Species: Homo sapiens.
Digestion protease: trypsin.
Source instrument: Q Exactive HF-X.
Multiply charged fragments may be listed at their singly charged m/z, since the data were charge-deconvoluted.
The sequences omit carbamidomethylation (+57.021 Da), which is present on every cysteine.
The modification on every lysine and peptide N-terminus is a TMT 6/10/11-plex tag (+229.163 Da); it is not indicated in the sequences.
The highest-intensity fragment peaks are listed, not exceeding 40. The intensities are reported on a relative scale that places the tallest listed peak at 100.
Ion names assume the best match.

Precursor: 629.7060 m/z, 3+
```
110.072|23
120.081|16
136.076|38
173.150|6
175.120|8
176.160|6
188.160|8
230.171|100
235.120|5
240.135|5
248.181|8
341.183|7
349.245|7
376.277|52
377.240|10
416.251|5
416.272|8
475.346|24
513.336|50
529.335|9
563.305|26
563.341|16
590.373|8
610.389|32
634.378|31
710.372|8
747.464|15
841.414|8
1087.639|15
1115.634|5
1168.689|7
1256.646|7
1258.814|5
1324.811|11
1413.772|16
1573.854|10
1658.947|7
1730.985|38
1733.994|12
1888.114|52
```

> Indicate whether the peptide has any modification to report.
The answer is no.

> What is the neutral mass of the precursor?
1886.096 Da, where the mass equals 3 times (m/z − 1.00728).

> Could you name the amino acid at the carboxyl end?
Lysine, i.e. K.

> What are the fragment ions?
376.277 y1+ +K, 475.346 y2+ +V, 590.373 y3+ +D, 1324.811 y7+, 377.240 b1+ +F, 563.305 b3+ +AD, 710.372 b4+ +F, 841.414 b5+ +M, 349.245 a1+, 120.081 imm. F, 230.171 intact tag

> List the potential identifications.
1. FADFMVKDVK - very strong, 99%